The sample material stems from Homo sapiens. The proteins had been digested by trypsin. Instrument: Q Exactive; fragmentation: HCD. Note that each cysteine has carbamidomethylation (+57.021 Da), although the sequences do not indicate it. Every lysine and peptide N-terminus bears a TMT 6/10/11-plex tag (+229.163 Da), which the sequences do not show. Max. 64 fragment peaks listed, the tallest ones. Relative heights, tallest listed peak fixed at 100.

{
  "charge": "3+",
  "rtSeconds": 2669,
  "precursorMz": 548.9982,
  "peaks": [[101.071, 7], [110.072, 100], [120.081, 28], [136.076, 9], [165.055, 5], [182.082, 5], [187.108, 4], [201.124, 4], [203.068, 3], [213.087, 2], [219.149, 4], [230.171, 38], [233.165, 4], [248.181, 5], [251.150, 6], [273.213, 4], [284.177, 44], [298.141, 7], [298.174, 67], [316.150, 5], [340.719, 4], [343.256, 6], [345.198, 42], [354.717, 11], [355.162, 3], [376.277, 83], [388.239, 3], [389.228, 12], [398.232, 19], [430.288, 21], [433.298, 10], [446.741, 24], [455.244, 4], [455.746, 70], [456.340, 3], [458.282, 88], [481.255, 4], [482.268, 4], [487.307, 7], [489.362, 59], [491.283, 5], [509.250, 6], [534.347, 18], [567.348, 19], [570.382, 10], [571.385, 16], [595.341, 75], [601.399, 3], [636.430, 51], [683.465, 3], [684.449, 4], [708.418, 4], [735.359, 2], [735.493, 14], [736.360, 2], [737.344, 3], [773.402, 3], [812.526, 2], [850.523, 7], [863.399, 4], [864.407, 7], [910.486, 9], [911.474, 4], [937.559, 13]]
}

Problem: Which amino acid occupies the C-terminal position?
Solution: K, that is, lysine.

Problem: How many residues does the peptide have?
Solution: Residue count: 10.

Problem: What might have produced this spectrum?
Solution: {"DLHLSDVFLK": "99%"}

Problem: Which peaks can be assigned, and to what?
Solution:
| m/z | ion |
|---|---|
| 110.072 | H immonium |
| 458.282 | b2 |
| 376.277 | y1 |
| 595.341 | b3 |
| 455.746 | b6²⁺ |
| 298.174 | b3²⁺ |
| 489.362 | y2 |
| 636.430 | y3 |
| 345.198 | b1 |
| 230.171 | cleaved tag |
| 120.081 | F immonium |
| 446.741 | b6-H2O²⁺ |
| 430.288 | a2 |
| 398.232 | b5²⁺ |
| 567.348 | a3 |
| 735.493 | y4 |
| 937.559 | y6 |
| 389.228 | b5-H2O²⁺ |
| 354.717 | b4²⁺ |
| 910.486 | b6 |
| 850.523 | y5 |
| 298.141 | int LSD-H2O |
| 251.150 | int LH |
| 316.150 | int LSD |
| 201.124 | int LS |
| 203.068 | int SD |

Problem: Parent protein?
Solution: Complement component C6 (C6, P13671), residues 331 to 340.

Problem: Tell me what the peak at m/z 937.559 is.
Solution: The peak at m/z 937.559 comes from y6, that is, the last 6 residues (SDVFLK), charge 1+.

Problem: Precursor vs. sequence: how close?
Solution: +4.6 ppm, based on a calculated m/z of 548.9957.